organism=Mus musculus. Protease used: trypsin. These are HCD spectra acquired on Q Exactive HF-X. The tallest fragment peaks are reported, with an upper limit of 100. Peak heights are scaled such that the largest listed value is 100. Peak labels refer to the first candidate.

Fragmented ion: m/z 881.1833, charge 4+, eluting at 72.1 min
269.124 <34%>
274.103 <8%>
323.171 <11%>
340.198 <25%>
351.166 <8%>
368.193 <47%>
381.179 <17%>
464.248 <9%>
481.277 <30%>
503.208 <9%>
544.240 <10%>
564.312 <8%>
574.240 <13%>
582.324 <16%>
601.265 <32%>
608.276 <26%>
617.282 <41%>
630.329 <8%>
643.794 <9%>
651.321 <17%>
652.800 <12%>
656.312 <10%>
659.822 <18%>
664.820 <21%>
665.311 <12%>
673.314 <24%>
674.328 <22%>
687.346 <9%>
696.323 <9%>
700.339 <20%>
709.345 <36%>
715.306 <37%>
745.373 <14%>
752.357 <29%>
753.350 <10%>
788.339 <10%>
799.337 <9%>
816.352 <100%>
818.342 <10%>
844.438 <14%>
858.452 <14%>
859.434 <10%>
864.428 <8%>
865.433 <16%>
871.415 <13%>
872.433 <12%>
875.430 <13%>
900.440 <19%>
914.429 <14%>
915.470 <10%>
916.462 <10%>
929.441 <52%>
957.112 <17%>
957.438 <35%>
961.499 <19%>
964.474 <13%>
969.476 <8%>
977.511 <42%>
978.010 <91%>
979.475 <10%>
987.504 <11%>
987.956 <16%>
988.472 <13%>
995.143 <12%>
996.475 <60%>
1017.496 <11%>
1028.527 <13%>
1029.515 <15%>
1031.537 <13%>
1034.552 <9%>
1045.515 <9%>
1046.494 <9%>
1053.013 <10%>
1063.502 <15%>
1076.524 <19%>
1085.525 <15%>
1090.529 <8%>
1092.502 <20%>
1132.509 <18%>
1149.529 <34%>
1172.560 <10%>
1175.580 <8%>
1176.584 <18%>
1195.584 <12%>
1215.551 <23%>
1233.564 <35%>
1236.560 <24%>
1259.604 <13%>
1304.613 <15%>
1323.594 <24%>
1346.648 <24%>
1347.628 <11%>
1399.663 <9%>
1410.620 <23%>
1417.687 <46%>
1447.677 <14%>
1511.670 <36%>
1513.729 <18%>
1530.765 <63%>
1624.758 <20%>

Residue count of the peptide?
34 residues in total.

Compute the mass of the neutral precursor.
That works out to 3520.704 Da: (m/z − 1.00728) × 4.

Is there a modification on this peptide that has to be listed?
Yes, specifically oxidation on M32.

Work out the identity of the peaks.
{"381.179": "y3+ +M(ox)SK", "544.240": "y4+ +Y", "601.265": "y5+ +G", "715.306": "y6+ +N", "816.352": "y7+ +T", "929.441": "y8+ +I", "1092.502": "y9+ +Y", "1149.529": "y10+ +G", "1236.560": "y11+ +S", "1323.594": "y12+ +S", "1410.620": "y13+ +S", "1511.670": "y14+ +T", "1624.758": "y15+ +I", "996.475": "y19++", "1053.013": "y20++ +I", "1195.584": "y23++ +TIA", "274.103": "b3+ +SGE", "503.208": "b5+ +TQ", "574.240": "b6+ +A", "673.314": "b7+ +V", "788.339": "b8+ +D", "1017.496": "b10+ +KT", "1132.509": "b11+ +D", "1233.564": "b12+ +T", "617.282": "b12++", "1346.648": "b13+ +I", "1417.687": "b14+ +A", "709.345": "b14++", "1530.765": "b15+ +I", "752.357": "y7-CH4SO+", "799.337": "y7-NH3+", "1085.525": "y10-CH4SO+", "1172.560": "y11-CH4SO+", "1447.677": "y14-CH4SO+", "964.474": "y19-CH4SO++", "987.956": "y19-NH3++", "1215.551": "b12-H2O+", "608.276": "b12-H2O++", "664.820": "b13-H2O++", "665.311": "b13-NH3++", "1399.663": "b14-H2O+", "700.339": "b14-H2O++", "1513.729": "b15-NH3+", "269.124": "internal PNG", "368.193": "internal PNGV", "481.277": "internal PNGVI", "582.324": "internal PNGVIT"}

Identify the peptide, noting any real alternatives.
1. SGETQAVDKTDTIAIPNGVITSSSGYITNGYM(ox)SK (confidence 99%)

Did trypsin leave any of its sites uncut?
1 missed: after K9.

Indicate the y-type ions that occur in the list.
y3, y4, y5, y6, y7, y8, y9, y10, y11, y12, y13, y14, y15, y19, y20 and y23.

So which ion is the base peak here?
The signal at m/z 816.352 corresponds to y7+, namely the last 7 residues (TNGYMSK), charge 1+.